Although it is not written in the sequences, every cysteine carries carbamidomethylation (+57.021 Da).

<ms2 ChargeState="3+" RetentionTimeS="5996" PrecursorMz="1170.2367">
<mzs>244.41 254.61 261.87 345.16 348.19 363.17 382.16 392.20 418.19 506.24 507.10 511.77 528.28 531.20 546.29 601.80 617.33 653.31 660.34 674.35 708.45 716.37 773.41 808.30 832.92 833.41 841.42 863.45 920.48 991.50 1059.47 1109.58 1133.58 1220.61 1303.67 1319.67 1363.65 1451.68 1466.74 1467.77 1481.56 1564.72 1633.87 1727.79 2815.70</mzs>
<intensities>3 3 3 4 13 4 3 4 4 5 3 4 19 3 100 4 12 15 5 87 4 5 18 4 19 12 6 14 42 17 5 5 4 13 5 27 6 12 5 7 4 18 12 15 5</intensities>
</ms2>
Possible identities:
- FPFFNPIQTQVFNTVYNSDDNVFVGAPTGSGK via the M+1 peak (90%)
Elemental formula: C162H231N39O49
Calculated monoisotopic mass: 3506.6783 Da
Protein match: U5 small nuclear ribonucleoprotein 200 kDa helicase (SNRNP200, O75643)
Position in protein: 1325-1356
Taxon: Homo sapiens
Neutral mass: 3507.688 Da (M+1 peak)
Order not fixed by the main ion series: F1-F3, F4-N5, P6-I7, T9-Q10, N13-V15, N17-S18, D19-V22, P27-T28, G29-K32
Annotated peaks: 546.29 y(6), 674.35 y(8), 920.48 y(10), 1319.67 b(11), 528.28 y(6)-H2O, 773.41 y(9), 1564.72 y(16), 991.50 b(8), 653.31 b(5), 1727.79 y(17), 863.45 b(7), 348.19 y(4), 1220.61 b(10), 617.33 y(7), 1363.65 y(14), 1466.74 b(12), 716.37 internal-PFFNPI, 506.24 internal-PFFN, 345.16 internal-FNT-H2O, 363.17 internal-FNT, 392.20 b(3)

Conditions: The biological material was derived from Homo sapiens. Sample details: strain: U2OS; treatment: hydroxyurea; time: 24 h; extract: His10-SUMO-2 conjugate purification (denaturing). Digestion protease: trypsin. The spectra were recorded with HCD fragmentation.